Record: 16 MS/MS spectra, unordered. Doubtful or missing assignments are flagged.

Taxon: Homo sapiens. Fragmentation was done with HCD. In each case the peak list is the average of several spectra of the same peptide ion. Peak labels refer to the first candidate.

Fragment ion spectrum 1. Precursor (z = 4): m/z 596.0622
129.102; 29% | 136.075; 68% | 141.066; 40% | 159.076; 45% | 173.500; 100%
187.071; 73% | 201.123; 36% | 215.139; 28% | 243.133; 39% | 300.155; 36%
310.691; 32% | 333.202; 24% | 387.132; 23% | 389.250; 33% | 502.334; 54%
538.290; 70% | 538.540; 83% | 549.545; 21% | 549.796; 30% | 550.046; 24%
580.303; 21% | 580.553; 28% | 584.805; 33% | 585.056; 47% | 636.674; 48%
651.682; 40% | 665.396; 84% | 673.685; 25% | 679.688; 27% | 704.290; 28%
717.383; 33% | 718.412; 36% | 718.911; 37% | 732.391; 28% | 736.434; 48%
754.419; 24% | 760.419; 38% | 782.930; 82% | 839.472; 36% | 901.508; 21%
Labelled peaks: [(389.250, "y3 +KKN"), (502.334, "y4 +L"), (665.396, "y5 +Y"), (333.202, "y5++"), (736.434, "y6 +A"), (718.412, "y12++"), (782.930, "y13++ +E"), (839.472, "y14++ +I"), (651.682, "y16+++ +M[+15.9949]Q"), (732.391, "y18+++ +LE"), (549.545, "y18++++"), (187.071, "b2 +AD"), (300.155, "b3 +L"), (704.290, "b6 +EM[+15.9949]Q"), (159.076, "a2"), (201.123, "internal SL"), (215.139, "internal LE-CO"), (243.133, "internal LE"), (136.075, "immonium Y"), (549.796, "y18++++ isotope"), (550.046, "y18++++ 2nd isotope"), (718.911, "y12++ isotope")]
Possible sequences:
1. ADLEM[+15.9949]QIESLKEELAYLKKN [99%]
Modifications: oxidation on M5 | Residues whose order the peaks leave open: A1-D2, M5-Q6, S9-L14, K18-N20

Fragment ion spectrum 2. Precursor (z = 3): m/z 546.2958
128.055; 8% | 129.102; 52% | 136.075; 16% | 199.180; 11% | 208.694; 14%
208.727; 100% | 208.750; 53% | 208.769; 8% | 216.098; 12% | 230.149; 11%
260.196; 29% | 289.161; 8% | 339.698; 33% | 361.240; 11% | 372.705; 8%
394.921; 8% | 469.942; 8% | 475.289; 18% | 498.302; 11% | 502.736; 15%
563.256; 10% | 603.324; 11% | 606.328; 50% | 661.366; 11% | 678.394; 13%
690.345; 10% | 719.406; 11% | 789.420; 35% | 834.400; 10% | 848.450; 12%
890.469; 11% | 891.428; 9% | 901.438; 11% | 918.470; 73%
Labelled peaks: [(260.196, "y2 +KL"), (361.240, "y3 +T"), (475.289, "y4 +N"), (606.328, "y5 +M"), (719.406, "y6 +L"), (848.450, "y7 +E"), (498.302, "b4"), (661.366, "b5 +Y"), (789.420, "b6 +Q"), (918.470, "b7 +E"), (901.438, "b7-NH3"), (199.180, "a2"), (890.469, "a7"), (216.098, "internal NT"), (230.149, "internal TK"), (563.256, "internal RDYQ"), (136.075, "immonium Y")]
Possible sequences:
1. LLRDYQELMNTKL [99%]
Modifications: none | Residues whose order the peaks leave open: L1-D4, K12-L13

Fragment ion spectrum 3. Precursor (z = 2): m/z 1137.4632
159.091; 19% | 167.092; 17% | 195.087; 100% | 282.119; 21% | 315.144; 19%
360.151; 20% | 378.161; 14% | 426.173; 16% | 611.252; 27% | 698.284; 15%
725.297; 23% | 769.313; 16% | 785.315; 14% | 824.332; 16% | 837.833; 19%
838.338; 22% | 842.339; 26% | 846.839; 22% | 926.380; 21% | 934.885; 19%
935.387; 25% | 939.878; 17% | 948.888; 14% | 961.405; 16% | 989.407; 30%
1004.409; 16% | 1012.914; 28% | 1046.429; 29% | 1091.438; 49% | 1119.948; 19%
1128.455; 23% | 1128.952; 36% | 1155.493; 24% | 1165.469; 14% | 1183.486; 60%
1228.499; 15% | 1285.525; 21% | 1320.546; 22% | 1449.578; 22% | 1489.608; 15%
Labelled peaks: [(378.161, "y4"), (1091.438, "y10"), (1228.499, "y11 +H"), (1285.525, "y12 +G"), (1489.608, "y14 +GF"), (195.087, "b2 +HG"), (282.119, "b3 +S"), (426.173, "b5 +GS"), (611.252, "b7 +GQ"), (698.284, "b8 +S"), (785.315, "b9 +S"), (842.339, "b10 +G"), (989.407, "b11 +F"), (1046.429, "b12 +G"), (1183.486, "b13 +H"), (1320.546, "b14 +H"), (1449.578, "b15 +E"), (725.297, "b15++"), (948.888, "b19++"), (1012.914, "b20++ +Q"), (360.151, "y4-H2O"), (824.332, "b10-H2O"), (1165.469, "b13-H2O"), (846.839, "b18-H2O++"), (939.878, "b19-H2O++"), (1004.409, "b20-NH3++"), (167.092, "a2"), (961.405, "a11"), (1155.493, "a13"), (1128.455, "precursor-H2O++"), (1128.952, "precursor-NH3++"), (315.144, "internal WQ"), (159.091, "immonium W")]
Possible sequences:
1. HGSGSGQSSGFGHHESSSWQSSG [99%]
Modifications: none | Residues whose order the peaks leave open: H1-G2, G4-S5, G6-Q7, S16-W19, S21-G23

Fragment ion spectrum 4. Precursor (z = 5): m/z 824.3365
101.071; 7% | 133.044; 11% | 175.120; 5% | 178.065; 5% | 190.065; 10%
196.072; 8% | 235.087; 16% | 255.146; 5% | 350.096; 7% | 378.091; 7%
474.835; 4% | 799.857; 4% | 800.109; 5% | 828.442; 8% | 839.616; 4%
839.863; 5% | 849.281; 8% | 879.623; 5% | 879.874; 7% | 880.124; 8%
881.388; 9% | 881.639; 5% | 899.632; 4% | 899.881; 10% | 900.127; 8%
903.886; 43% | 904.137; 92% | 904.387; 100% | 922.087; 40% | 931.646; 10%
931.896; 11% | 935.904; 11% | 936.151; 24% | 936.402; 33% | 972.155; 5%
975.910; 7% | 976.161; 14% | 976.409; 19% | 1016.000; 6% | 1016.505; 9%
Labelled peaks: [(175.120, "y1 +R"), (828.442, "y7"), (1016.000, "y17++"), (922.087, "y22+++"), (378.091, "b3 +GC[+57.0215]C[+57.0215]"), (255.146, "y2-NH3"), (190.065, "a2"), (350.096, "a3"), (101.071, "immonium Q"), (133.044, "immonium C(cam)"), (1016.505, "y17++ isotope")]
Possible sequences:
1. GC[+57.0215]C[+57.0215]QPC[+57.0215]C[+57.0215]C[+57.0215]RDPC[+57.0215]C[+57.0215]C[+57.0215]RPVTC[+57.0215]QTTVC[+57.0215]RPVTC[+57.0215]VPR [60%]
2. something else [40%]

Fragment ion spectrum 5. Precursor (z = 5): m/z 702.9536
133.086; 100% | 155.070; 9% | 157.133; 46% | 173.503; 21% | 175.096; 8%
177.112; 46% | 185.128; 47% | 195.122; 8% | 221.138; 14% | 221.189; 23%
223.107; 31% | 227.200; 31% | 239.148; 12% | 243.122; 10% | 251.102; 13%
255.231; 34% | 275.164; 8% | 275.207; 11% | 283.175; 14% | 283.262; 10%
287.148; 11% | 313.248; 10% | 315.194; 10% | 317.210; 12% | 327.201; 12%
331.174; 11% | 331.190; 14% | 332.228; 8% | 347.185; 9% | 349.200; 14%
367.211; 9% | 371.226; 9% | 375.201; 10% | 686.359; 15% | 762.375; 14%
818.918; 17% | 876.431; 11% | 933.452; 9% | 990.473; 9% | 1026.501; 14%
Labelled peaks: [(332.228, "y3 +KKG"), (762.375, "y12++"), (818.918, "y13++ +L"), (876.431, "y14++ +D"), (933.452, "y15++ +N"), (990.473, "y16++ +N"), (185.128, "b2 +LA"), (157.133, "a2")]
Possible sequences:
1. LASYLDKVQALEEANNDLENKIQDWYDKKG [60%]
2. something else [40%]

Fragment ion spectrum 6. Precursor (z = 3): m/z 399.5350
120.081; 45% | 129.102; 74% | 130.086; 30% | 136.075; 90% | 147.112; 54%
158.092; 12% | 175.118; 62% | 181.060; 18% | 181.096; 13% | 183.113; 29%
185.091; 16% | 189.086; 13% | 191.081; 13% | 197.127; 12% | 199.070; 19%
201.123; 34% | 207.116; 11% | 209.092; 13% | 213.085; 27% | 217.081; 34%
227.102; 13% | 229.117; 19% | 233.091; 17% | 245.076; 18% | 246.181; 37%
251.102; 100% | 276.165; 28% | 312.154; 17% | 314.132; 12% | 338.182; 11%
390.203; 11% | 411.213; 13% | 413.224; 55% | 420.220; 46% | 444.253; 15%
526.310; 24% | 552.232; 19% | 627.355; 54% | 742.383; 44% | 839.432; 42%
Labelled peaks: [(175.118, "y1 +R"), (276.165, "y2 +T"), (413.224, "y3 +H"), (207.116, "y3++"), (526.310, "y4 +L"), (627.355, "y5 +T"), (742.383, "y6 +D"), (839.432, "y7 +P"), (420.220, "y7++"), (229.117, "b2 +LD"), (158.092, "y1-NH3"), (411.213, "y7-H2O++"), (552.232, "b5-H2O"), (201.123, "a2"), (314.132, "internal PDT")]
Possible sequences:
1. LDEPDTLHTR [99%]
Modifications: none | Residues whose order the peaks leave open: L1-D2

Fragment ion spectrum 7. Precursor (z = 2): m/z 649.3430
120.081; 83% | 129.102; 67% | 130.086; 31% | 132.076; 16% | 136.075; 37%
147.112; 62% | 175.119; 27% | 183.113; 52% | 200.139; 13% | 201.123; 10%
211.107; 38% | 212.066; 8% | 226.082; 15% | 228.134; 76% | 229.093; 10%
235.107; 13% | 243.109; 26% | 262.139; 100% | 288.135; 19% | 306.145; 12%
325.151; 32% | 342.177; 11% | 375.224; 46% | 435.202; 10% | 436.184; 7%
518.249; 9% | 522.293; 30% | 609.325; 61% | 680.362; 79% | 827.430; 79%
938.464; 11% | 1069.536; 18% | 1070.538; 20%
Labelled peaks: [(147.112, "y1 +K"), (262.139, "y2 +D"), (375.224, "y3 +I"), (522.293, "y4 +F"), (609.325, "y5 +S"), (680.362, "y6 +A"), (827.430, "y7 +F"), (228.134, "b2 +LN"), (129.102, "y1-H2O"), (130.086, "y1-NH3"), (211.107, "b2-NH3"), (325.151, "b3-H2O"), (200.139, "a2"), (235.107, "internal SF"), (288.135, "internal FAS-H2O"), (306.145, "internal FAS"), (120.081, "immonium F")]
Possible sequences:
1. LNDKFASFIDK [99%]
Modifications: none | Residues whose order the peaks leave open: L1-N2, D3-K4

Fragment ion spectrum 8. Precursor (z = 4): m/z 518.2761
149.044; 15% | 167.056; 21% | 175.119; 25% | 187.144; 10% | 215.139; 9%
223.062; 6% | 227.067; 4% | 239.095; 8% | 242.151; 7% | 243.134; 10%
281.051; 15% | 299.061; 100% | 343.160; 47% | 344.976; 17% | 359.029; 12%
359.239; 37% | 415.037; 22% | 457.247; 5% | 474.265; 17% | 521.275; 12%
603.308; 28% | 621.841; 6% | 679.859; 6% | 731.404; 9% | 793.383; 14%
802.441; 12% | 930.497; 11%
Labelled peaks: [(175.119, "y1 +R"), (359.239, "y3 +LA"), (474.265, "y4 +D"), (603.308, "y5 +E"), (731.404, "y6 +K"), (802.441, "y7 +A"), (930.497, "y8 +Q"), (621.841, "y11++ +ALQ"), (343.160, "internal LND"), (457.247, "internal QAKE")]
Possible sequences:
1. KLNDLEDALQQAKEDLAR [90%]
Modifications: none | Residues whose order the peaks leave open: K1-D7, A8-Q10, L16-A17

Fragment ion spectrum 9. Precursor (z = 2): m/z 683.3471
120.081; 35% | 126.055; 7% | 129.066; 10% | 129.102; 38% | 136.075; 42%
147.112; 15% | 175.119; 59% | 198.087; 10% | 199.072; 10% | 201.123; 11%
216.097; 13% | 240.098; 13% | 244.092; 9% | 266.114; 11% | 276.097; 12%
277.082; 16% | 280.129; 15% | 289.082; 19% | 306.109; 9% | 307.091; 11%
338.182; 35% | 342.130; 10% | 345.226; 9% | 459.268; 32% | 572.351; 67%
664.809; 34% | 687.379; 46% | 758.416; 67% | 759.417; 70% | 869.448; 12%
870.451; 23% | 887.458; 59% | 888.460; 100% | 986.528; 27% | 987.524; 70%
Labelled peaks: [(175.119, "y1 +R"), (345.226, "y3 +GL"), (459.268, "y4 +N"), (572.351, "y5 +I"), (687.379, "y6 +D"), (758.416, "y7 +A"), (887.458, "y8 +E"), (986.528, "y9 +V"), (869.448, "y8-H2O")]
Possible sequences:
1. HQNVEADINGLR [99%]
Modifications: none | Residues whose order the peaks leave open: H1-N3, G10-L11

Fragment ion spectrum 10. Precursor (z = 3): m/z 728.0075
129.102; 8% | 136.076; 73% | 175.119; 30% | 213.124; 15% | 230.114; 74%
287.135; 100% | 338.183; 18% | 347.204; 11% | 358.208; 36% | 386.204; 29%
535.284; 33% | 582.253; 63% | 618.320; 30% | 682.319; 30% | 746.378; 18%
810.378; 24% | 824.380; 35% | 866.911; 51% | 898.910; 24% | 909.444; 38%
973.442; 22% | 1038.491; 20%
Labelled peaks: [(175.119, "y1 +R"), (347.204, "y3 +TA"), (535.284, "y5 +ST"), (682.319, "y6 +M[+15.9949]"), (810.378, "y7 +Q"), (973.442, "y8 +Y"), (898.910, "y16++"), (230.114, "b2 +TQ"), (287.135, "b3 +G"), (386.204, "b4 +V"), (618.320, "y6-CH4SO"), (746.378, "y7-CH4SO"), (909.444, "y8-CH4SO"), (1038.491, "y9-CH4SO"), (866.911, "y16-CH4SO++"), (358.208, "a4"), (582.253, "internal PPSQGD"), (136.076, "immonium Y")]
Possible sequences:
1. TQGVPPSQGDLEYQM[+15.9949]STTAR [90%]
Modifications: oxidation on M15 | Residues whose order the peaks leave open: T1-Q2, P5-E12, S16-T17, T18-A19

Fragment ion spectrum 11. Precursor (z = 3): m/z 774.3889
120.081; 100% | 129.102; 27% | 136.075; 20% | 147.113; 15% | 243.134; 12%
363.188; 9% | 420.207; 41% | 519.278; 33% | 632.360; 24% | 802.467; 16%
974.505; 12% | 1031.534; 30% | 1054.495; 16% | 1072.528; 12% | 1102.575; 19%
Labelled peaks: [(147.113, "y1 +K"), (363.188, "y3 +SE"), (420.207, "y4 +G"), (519.278, "y5 +V"), (632.360, "y6 +L"), (802.467, "y8 +GL"), (974.505, "y10 +GD"), (1031.534, "y11 +G"), (1102.575, "y12 +A"), (1072.528, "b15"), (129.102, "y1-H2O"), (1054.495, "b15-H2O"), (120.081, "immonium F")]
Possible sequences:
1. GGGLGAGLGGGFGGGFAGGDGLLVGSEK [90%]
Modifications: none | Residues whose order the peaks leave open: G1-G15, G19-D20, G21-L22, S26-E27

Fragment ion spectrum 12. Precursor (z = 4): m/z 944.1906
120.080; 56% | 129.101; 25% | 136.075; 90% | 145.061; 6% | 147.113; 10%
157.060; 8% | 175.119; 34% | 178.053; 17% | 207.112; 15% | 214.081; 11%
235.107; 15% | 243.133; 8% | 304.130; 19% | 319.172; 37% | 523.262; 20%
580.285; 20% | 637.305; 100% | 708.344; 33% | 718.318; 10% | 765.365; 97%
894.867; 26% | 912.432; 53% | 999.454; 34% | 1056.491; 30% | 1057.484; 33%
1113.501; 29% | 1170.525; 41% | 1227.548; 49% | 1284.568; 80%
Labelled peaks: [(175.119, "y1 +R"), (319.172, "y3 +GS"), (523.262, "y5 +GF"), (580.285, "y6 +G"), (637.305, "y7 +G"), (708.344, "y8 +A"), (765.365, "y9 +G"), (912.432, "y10 +F"), (999.454, "y11 +S"), (1056.491, "y12 +G"), (1113.501, "y13 +G"), (1170.525, "y14 +G"), (1227.548, "y15 +G"), (1284.568, "y16 +G"), (1057.484, "y35+++"), (145.061, "internal SG"), (207.112, "internal FS-CO"), (235.107, "internal FS"), (120.080, "immonium F"), (136.075, "immonium Y")]
Possible sequences:
1. YQRRTTSSSTRRSGGGGGRFSSC[+57.0215]GGGGGSFGAGGGFGSR [90%]
Modifications: carbamidomethylation on C23 | Residues whose order the peaks leave open: Y1-R4, T5-C23, G35-F36, G37-S38

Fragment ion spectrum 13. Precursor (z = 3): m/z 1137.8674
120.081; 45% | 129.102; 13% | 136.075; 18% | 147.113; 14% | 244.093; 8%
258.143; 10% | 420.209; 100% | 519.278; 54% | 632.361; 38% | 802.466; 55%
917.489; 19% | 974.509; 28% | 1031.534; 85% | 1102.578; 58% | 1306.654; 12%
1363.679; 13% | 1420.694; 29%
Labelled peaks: [(147.113, "y1 +K"), (420.209, "y4 +GSE"), (519.278, "y5 +V"), (632.361, "y6 +L"), (802.466, "y8 +GL"), (917.489, "y9 +D"), (974.509, "y10 +G"), (1031.534, "y11 +G"), (1102.578, "y12 +A"), (1306.654, "y14 +GF"), (1363.679, "y15 +G"), (1420.694, "y16 +G"), (129.102, "y1-H2O"), (258.143, "y2-H2O"), (244.093, "b3-H2O"), (120.081, "immonium F"), (136.075, "immonium Y")]
Possible sequences:
1. SSSFGSGFGGGYGGGLGAGLGGGFGGGFAGGDGLLVGSEK [90%]
Modifications: none | Residues whose order the peaks leave open: S1-F24, G27-F28, G33-L34, G37-E39

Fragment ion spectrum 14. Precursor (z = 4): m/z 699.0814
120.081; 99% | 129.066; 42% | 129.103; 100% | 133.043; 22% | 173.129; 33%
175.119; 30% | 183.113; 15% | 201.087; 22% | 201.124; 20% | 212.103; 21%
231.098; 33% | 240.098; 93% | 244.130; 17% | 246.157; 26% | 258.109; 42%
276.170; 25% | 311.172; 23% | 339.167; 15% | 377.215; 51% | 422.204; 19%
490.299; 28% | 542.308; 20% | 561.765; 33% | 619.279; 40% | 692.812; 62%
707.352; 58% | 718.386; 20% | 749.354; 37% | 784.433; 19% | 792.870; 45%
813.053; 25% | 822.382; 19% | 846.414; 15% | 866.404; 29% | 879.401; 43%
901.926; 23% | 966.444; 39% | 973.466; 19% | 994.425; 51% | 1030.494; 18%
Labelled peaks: [(175.119, "y1 +R"), (276.170, "y2 +T"), (377.215, "y3 +T"), (490.299, "y4 +I"), (707.352, "y6 +GC[+57.0215]"), (822.382, "y7 +D"), (879.401, "y8 +G"), (994.425, "y9 +D"), (561.765, "y10++ +K"), (619.279, "y11++ +D"), (692.812, "y12++ +F"), (749.354, "y13++ +L"), (792.870, "y14++ +S"), (866.404, "y15++ +F"), (901.926, "y16++ +A"), (966.444, "y17++ +E"), (1030.494, "y18++ +K"), (813.053, "y21+++ +TEF"), (258.109, "b2 +EQ"), (240.098, "b2-H2O"), (339.167, "b3-H2O"), (973.466, "b8-H2O"), (173.129, "internal VT-CO"), (183.113, "internal VT-H2O"), (201.087, "internal EA"), (201.124, "internal VT"), (231.098, "internal TE"), (244.130, "internal DK"), (120.081, "immonium F"), (133.043, "immonium C(cam)")]
Possible sequences:
1. EQVTEFKEAFSLFDKDGDGC[+57.0215]ITTR [99%]
Modifications: carbamidomethylation on C20 | Residues whose order the peaks leave open: E1-Q2, T4-F6, G19-C20

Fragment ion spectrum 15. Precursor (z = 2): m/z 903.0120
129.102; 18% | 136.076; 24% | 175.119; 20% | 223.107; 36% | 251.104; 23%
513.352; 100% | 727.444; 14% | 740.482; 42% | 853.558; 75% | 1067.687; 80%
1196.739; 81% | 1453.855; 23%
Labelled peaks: [(175.119, "y1 +R"), (513.352, "y4 +PIK"), (740.482, "y6 +NI"), (853.558, "y7 +L"), (1067.687, "y9 +TL"), (1196.739, "y10 +E"), (1453.855, "y13 +SGL"), (727.444, "y13++"), (251.104, "b2 +SY"), (223.107, "a2"), (136.076, "immonium Y")]
Possible sequences:
1. SYTSGLETLLNIPIKR [99%]
Modifications: none | Residues whose order the peaks leave open: S1-Y2, S4-L6, T8-L9, N11-I12, P13-K15

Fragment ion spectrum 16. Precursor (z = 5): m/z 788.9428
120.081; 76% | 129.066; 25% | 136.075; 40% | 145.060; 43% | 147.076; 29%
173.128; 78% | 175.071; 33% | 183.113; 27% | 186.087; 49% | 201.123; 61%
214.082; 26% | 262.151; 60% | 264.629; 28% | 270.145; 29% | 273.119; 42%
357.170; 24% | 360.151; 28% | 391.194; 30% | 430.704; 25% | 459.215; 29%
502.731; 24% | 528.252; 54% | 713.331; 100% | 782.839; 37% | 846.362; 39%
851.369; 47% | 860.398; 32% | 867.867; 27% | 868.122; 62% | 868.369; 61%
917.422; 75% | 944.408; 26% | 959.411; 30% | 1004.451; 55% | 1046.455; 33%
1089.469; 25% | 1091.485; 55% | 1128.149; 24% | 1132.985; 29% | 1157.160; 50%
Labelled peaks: [(262.151, "y2 +SR"), (391.194, "y3 +E"), (528.252, "y4 +H"), (264.629, "y4++"), (713.331, "y6 +GQ"), (357.170, "y6++"), (860.398, "y7 +F"), (430.704, "y7++"), (917.422, "y8 +G"), (459.215, "y8++"), (1004.451, "y9 +S"), (502.731, "y9++"), (1091.485, "y10 +S"), (782.839, "y16++"), (851.369, "y17++ +H"), (1089.469, "y22++"), (1132.985, "y23++ +S"), (846.362, "y26+++ +SGQ"), (201.123, "b2 +LS"), (183.113, "b2-H2O"), (270.145, "b3-H2O"), (173.128, "a2"), (145.060, "internal SG"), (147.076, "internal SS-CO"), (175.071, "internal SS"), (186.087, "internal GQ"), (273.119, "internal SGQ"), (360.151, "internal SSGQ"), (120.081, "immonium F")]
Possible sequences:
1. LSSGQSSSFGQHGSGSGQSSGFGQHGSGSGQSSGFGQHESR [90%]
Modifications: none | Residues whose order the peaks leave open: L1-S2, S3-G15, S16-Q18, S20-Q24, G26-Q31, G36-Q37, S40-R41